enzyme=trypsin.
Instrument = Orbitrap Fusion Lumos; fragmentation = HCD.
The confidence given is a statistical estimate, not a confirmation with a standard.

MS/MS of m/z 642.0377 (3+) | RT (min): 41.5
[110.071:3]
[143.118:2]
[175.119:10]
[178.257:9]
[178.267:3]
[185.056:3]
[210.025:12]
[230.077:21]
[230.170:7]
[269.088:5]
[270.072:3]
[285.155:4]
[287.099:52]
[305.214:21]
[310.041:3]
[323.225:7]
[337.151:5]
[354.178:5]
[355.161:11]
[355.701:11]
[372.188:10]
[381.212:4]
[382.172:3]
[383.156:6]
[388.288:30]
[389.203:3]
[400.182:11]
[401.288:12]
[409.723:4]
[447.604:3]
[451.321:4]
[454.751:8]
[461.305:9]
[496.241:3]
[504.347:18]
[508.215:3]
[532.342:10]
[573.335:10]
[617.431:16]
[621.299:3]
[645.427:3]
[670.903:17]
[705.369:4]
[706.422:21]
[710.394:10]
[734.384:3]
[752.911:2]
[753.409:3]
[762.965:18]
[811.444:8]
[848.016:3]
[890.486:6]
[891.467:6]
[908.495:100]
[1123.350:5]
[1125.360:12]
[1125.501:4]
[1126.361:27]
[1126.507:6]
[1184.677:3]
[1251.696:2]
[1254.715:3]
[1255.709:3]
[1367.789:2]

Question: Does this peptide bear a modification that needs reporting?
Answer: Modified: yes (a TMTpro tag on K7).

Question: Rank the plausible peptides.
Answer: DNGLLAK(+304.21)PTHGDIIR
Estimated confidence: secure

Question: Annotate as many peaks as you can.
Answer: y1 +R = 175.119, y3 +II = 401.288, y5 +GD = 573.335, y6 +H = 710.394, y6²⁺ = 355.701, y7 +T = 811.444, y8 +P = 908.495, y8²⁺ = 454.751, y9²⁺ +K(+304.21) = 670.903, y10²⁺ +A = 706.422, y11²⁺ +L = 762.965, y13²⁺ +GL = 848.016, b2 +DN = 230.077, b3 +G = 287.099, b4 +L = 400.182, y8-H2O = 890.486, y8-NH3 = 891.467, b3-H2O = 269.088, b3-NH3 = 270.072, b4-H2O = 382.172, b4-NH3 = 383.156, b5-NH3 = 496.241, b12-H2O²⁺ = 753.409, a4 = 372.188, int. NGL = 285.155, int. AK(+304.21) = 504.347, int. PTHGD = 508.215, int. LAK(+304.21) = 617.431, int. PTHGDI = 621.299, imm. H = 110.071, cleaved tag = 305.214

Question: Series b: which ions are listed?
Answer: b2, b3 and b4.